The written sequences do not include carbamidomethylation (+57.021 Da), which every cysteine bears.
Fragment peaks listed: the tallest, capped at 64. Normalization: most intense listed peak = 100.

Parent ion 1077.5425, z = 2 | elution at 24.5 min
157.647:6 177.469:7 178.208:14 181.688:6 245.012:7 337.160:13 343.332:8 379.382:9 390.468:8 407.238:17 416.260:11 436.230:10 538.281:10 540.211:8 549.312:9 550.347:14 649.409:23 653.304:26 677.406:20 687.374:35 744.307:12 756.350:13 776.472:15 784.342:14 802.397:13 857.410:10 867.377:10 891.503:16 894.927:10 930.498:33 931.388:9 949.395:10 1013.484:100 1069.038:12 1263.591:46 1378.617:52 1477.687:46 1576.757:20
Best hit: KLGAAHVVN[Deamidated]SMDKDAAEQIR, highly likely, 90%
Mods: deamidation on N9 | Chemical formula: C90H152N28O31S | Bond coverage: 9 of 19 | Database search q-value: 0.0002 | Taxon: Flavobacterium johnsoniae | Precursor neutral mass: 2153.070 Da
Fragment assignments:
157.647 6 ?
177.469 7 ?
178.208 14 ?
181.688 6 ?
245.012 7 ?
337.160 13 int GAAH
343.332 8 ?
379.382 9 ?
390.468 8 ?
407.238 17 int AHVV
416.260 11 y3
436.230 10 ?
538.281 10 ?
540.211 8 ?
549.312 9 ?
550.347 14 ?
649.409 23 a7
653.304 26 ?
677.406 20 b7
687.374 35 y6
744.307 12 ?
756.350 13 ?
776.472 15 b8
784.342 14 ?
802.397 13 y7
857.410 10 y15²⁺
867.377 10 ?
891.503 16 b9
894.927 10 ?
930.498 33 y8
931.388 9 ?
949.395 10 ?
1013.484 100 ?
1069.038 12 precursor-NH3²⁺
1263.591 46 y11
1378.617 52 y12
1477.687 46 y13
1576.757 20 y14

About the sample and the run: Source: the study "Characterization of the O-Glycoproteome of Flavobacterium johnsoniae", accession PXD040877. This sample is of Flavobacterium johnsoniae UW101 origin. The peptides come from proteins digested with trypsin. Run on Orbitrap Fusion Lumos.